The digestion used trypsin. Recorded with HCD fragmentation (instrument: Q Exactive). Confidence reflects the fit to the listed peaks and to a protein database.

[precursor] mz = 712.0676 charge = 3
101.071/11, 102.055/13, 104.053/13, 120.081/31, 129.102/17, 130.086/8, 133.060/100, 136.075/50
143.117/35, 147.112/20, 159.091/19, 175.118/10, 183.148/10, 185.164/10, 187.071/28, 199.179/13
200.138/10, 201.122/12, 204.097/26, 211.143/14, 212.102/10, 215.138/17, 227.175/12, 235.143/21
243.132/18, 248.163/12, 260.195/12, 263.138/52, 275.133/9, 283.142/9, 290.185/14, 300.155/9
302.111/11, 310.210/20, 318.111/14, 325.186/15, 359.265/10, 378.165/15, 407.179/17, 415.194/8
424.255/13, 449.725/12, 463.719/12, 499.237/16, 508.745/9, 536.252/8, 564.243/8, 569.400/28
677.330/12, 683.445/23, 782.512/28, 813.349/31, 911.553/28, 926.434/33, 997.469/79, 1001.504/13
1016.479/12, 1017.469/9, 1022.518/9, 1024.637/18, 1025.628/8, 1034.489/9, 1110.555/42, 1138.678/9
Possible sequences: {"[Carbamidomethyl]-LFQDHDLALLEVNPLVIK": "45%", "LFQDH[Carbamidomethyl]DLALLEVNPLVIK": "25%"}
Measured neutral mass: 2133.181 Da
Fragment annotation (first sequence): 147.112 (y1) | 260.195 (y2) | 359.265 (y3) | 569.400 (y5) | 683.445 (y6) | 782.512 (y7) | 911.553 (y8) | 1024.637 (y9) | 813.349 (b6) | 407.179 (b6^2+) | 926.434 (b7) | 463.719 (b7^2+) | 997.469 (b8) | 499.237 (b8^2+) | 1110.555 (b9) | 129.102 (y1-H2O) | 130.086 (y1-NH3) | 143.117 (a1) | 290.185 (a2) | 300.155 (int. DLA) | 310.210 (int. PLV) | 325.186 (int. NPL) | 424.255 (int. VNPL) | 101.071 (Imm-Q) | 102.055 (Imm-E) | 120.081 (Imm-F)